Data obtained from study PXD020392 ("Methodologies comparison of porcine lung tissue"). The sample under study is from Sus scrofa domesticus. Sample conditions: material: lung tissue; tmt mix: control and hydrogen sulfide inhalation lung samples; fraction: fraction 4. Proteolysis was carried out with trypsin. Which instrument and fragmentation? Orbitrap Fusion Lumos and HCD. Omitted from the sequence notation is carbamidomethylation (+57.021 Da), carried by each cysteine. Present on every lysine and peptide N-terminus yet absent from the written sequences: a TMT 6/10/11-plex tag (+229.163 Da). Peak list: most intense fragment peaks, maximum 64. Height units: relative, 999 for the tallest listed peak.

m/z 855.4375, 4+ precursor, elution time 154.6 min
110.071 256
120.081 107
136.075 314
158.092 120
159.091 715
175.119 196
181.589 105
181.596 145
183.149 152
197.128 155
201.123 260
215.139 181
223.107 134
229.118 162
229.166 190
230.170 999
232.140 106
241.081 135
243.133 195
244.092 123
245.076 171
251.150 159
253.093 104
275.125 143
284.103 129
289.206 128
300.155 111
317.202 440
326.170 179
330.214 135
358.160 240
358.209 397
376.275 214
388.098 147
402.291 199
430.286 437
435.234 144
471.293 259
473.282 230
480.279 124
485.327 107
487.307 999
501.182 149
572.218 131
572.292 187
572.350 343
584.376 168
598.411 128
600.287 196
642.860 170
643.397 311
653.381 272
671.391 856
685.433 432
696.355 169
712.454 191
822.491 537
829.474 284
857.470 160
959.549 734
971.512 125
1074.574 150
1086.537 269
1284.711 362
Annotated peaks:
imm H	110.071
imm Y	136.075
y1-NH3	158.092
imm W	159.091
y1	175.119
internal DL-CO	201.123
internal EL-CO	215.139
internal DL	229.118
cleaved tag	230.170
y2	232.140
internal EL	243.133
internal DQ	244.092
internal ED	245.076
internal HL	251.150
internal DH	253.093
internal HH	275.125
a1	289.206
internal DLA	300.155
b1	317.202
internal PLD	326.170
internal LED	358.160
a2	402.291
b2	430.286
y4	473.282
y8²⁺	480.279
b3	487.307
y5	572.350
internal PLDHH	600.287
y11²⁺	642.860
a5	643.397
b5-H2O	653.381
b5	671.391
y6	685.433
y7	822.491
a6	829.474
b6	857.470
y8	959.549
b7	971.512
y9	1074.574
b8	1086.537
y11	1284.711
Candidate sequences:
1. SLGPSWNDQELEDLASYPLDHHLVQLGR [99%]
Formula: C149[13C]4H233N40[15N]O48
Cleavages seen: 16 of 27
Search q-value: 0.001
Observed mass: 3417.721 Da
Termini: one end was not made by the enzyme